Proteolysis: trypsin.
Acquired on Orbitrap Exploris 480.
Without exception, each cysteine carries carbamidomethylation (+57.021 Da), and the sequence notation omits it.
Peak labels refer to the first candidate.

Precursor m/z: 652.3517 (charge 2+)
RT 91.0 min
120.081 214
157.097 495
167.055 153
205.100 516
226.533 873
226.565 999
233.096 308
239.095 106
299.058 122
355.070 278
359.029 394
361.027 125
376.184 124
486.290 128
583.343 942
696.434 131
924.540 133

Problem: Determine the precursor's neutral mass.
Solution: 1302.689 Da = 2 × (m/z − 1.00728).

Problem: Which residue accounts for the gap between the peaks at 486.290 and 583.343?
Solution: They sit 97.053 apart, and that matches proline (P) (residue mass 97.053).

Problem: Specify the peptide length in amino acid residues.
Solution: 11 amino acid residues.

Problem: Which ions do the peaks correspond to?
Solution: 486.290 y4 | 583.343 y5 +P | 696.434 y6 +L | 924.540 y8 +DI | 233.096 b2 +TM | 205.100 a2 | 376.184 FDI internal | 120.081 immonium F

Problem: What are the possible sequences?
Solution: TMFDILPPELK
Probability: 99%